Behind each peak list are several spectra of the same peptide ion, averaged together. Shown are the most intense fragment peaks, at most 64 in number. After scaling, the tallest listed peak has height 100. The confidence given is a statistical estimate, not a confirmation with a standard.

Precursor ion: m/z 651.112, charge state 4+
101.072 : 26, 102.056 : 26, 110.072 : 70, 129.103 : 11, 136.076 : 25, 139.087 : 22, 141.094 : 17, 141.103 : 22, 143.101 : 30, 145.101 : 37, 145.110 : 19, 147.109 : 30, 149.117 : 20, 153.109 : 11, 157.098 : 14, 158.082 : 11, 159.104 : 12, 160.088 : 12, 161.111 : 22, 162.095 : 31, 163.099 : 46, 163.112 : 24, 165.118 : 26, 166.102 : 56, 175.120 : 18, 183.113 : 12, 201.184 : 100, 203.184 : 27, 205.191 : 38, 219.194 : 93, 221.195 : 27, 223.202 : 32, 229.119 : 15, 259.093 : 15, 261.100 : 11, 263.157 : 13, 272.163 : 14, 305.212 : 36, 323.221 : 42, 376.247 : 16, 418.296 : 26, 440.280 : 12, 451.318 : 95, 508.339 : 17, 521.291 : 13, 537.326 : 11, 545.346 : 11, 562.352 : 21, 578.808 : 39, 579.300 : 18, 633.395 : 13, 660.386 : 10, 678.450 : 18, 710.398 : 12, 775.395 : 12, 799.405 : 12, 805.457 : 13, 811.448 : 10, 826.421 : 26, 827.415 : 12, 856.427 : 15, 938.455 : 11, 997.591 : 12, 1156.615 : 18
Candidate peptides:
- [iTRAQ8plex]-LQMQHVDPSQENIVVQK[iTRAQ8plex] [99%]
PTMs: an iTRAQ 8-plex tag on the N-terminus and an iTRAQ 8-plex tag on K17
Molecular formula: C99[13C]14H189N31[15N]2O34S
Bonds covered: 8 of 16
From protein: Cell division protein FtsL (ftsL, P0AEN4)
Protein positions: 105-121
Species: Escherichia coli
Residues whose order the peaks leave open: Q2-Q4, H5-V6, P8-E11, I13-V14, V15-Q16
Matched peaks:
mz,ion
101.07,Q immonium
102.06,E immonium
110.07,H immonium
305.21,tag ion
418.30,b1
451.32,y1
521.29,b6^2+
562.35,y2-NH3
578.81,b7^2+
579.30,b7^2+ iso1
678.45,y3
799.41,b11^2+
805.46,b4
856.43,b12^2+
1156.62,b7

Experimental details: Sample source (organism): Escherichia coli. Fragmentation used: HCD.